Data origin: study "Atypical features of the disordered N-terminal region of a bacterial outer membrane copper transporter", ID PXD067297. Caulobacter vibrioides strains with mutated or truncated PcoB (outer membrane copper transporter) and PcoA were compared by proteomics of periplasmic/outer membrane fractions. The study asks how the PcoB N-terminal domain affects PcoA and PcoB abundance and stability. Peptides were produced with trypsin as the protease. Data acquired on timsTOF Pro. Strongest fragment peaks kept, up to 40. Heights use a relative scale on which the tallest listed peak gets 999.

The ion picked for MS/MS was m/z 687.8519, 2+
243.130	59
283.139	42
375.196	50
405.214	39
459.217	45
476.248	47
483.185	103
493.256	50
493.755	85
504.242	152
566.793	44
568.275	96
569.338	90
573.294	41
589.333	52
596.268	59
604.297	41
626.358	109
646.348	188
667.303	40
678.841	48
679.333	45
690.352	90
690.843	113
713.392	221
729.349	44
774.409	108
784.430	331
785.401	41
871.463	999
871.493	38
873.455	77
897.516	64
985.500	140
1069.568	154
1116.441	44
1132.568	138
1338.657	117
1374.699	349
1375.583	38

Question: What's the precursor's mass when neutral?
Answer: 1373.689 Da, from (m/z − 1.00728) × 2.

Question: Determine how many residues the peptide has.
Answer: Number of residues: 12.

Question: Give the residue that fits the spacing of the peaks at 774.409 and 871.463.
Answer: The separation is 97.054, consistent with proline (P) at residue mass 97.053.

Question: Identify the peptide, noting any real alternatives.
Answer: {"LEFNPQGTLAER": 0.98}

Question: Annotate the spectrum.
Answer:
- 243.130: b2
- 283.139: internal-PQG
- 375.196: y3
- 476.248: a4
- 493.256: y9++
- 504.242: b4
- 566.793: y10++
- 589.333: y5
- 646.348: y6
- 678.841: precursor-H2O++
- 679.333: precursor-NH3++
- 729.349: b6
- 774.409: y7
- 871.463: y8
- 985.500: y9
- 1132.568: y10
- 1374.699: precursor

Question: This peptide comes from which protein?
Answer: Succinyl-CoA:3-ketoacid-coenzyme A transferase subunit A (CCNA_00206, A0A0H3C5D7), residues 97 to 108.

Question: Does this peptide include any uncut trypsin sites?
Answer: None.